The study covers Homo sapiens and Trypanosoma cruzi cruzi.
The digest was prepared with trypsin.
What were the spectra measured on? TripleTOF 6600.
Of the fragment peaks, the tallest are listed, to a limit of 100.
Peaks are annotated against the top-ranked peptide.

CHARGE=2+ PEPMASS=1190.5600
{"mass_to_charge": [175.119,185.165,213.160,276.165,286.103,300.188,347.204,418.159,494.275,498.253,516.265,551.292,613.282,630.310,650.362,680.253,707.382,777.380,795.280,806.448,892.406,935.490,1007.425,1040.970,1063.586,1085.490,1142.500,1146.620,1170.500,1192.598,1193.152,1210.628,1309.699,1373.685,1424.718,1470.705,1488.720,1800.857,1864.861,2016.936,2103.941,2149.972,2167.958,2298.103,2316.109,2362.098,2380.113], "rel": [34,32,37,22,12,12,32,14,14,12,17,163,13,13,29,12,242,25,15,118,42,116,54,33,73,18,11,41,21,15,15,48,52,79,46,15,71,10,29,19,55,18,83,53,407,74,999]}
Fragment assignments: y1+ 175.119 | a2+ 185.165 | b2+ 213.160 | y2+ 276.165 | b3+ 300.188 | y3+ 347.204 | internal SSEN 418.159 | y4+ 494.275 | b5-H2O+ 498.253 | b5+ 516.265 | y5+ 551.292 | b6-NH3+ 613.282 | b6+ 630.310 | y6+ 650.362 | y7+ 707.382 | b7+ 777.380 | y8+ 806.448 | b8+ 892.406 | y9+ 935.490 | b9+ 1007.425 | y18++ 1040.970 | y10+ 1063.586 | a10+ 1142.500 | y11-CH4SO+ 1146.620 | b10+ 1170.500 | y11-H2O+ 1192.598 | y11+ 1210.628 | y12+ 1373.685 | y13-CH4SO+ 1424.718 | y13-H2O+ 1470.705 | y13+ 1488.720 | y16-CH4SO+ 1800.857 | y16+ 1864.861 | y18-CH4SO+ 2016.936 | y19-H2O+ 2149.972 | y19+ 2167.958 | prec+ 2380.113
Candidate peptides: {"LVSSENFDDYM(ox)KEVGVGFATR": "near certain"}
Modified residues: oxidation on M11
Chemical formula: C104H158N26O36S
Monoisotopic mass: 2379.1053 Da
Error: +0.1 ppm
Share of listed intensity explained: 79%
Bond coverage: 18 of 20
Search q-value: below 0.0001